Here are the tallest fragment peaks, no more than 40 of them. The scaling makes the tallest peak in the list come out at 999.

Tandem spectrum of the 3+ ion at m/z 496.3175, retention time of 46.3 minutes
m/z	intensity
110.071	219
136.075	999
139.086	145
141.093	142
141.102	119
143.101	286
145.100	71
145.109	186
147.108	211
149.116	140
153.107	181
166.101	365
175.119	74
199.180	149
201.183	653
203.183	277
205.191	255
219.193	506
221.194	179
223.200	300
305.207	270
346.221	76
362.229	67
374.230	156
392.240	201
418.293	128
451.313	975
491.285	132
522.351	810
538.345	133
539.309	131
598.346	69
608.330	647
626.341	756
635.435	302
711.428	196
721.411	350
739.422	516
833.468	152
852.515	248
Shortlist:
1. (+304.21)-SFSIILAK(+304.21), 99%
Modified residues: an iTRAQ 8-plex tag on the N-terminus and an iTRAQ 8-plex tag on K8
Theoretical neutral mass: 1485.9380 Da
Share of listed intensity explained: 44%
Backbone bonds with an ion: 7 of 7
Protein: Carnitine O-palmitoyltransferase 2, mitochondrial (A0A192ABE1)
Protein's organism: Ctenopharyngodon idella
Fragment annotation:
- y1, 451.313
- y2, 522.351
- y3, 635.435
- b1, 392.240
- b2, 539.309
- b3, 626.341
- b4, 739.422
- b5, 852.515
- b3-H2O, 608.330
- b4-H2O, 721.411
- a3, 598.346
- a4, 711.428

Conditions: Digestion protease: trypsin. MS instrument: Q Exactive.